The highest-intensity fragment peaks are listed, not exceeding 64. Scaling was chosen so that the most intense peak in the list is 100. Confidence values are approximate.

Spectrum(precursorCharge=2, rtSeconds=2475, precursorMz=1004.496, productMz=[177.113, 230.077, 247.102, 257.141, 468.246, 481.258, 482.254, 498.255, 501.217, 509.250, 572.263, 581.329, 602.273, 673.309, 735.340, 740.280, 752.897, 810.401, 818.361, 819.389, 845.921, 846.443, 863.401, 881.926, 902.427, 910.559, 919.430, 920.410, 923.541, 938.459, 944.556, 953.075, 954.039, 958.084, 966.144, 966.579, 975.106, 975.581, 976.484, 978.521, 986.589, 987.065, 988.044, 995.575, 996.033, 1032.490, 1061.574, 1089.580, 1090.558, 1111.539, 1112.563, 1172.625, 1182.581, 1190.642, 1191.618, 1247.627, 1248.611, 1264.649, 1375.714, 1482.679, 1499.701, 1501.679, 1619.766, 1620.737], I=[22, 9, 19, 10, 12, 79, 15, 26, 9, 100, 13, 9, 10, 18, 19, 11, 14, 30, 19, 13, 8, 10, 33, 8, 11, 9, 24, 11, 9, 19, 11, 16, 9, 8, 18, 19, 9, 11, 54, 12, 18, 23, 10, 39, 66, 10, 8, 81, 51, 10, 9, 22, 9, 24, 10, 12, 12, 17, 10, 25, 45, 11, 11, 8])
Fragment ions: y2-NH3 = 230.08, y2 = 247.10, int. PEQL = 468.25, b4 = 509.25, int. PEQLI = 581.33, b6 = 735.34, b13++ = 752.90, b14++ = 810.40, y8 = 818.36, b15++ = 845.92, b7 = 863.40, b17++ = 938.46, b8 = 976.48, y10 = 1032.49, a9 = 1061.57, b9 = 1089.58, b10-H2O = 1172.63, b11 = 1247.63, b12 = 1375.71, y14-NH3 = 1482.68, y15-NH3 = 1619.77
Ranked matches: {"[Gln->pyro-Glu]-QLFHPEQLITGKEDAANN": "75%", "[Gln->pyro-Glu]-QIFHPEQLITGKEDAANN": "25%"}
I/L variants: identical fragment masses.

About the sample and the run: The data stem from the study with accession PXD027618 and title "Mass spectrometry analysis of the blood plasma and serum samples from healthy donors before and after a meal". Sample origin: Homo sapiens. There was no protease digestion in this experiment. Acquisition was done on Q Exactive HF.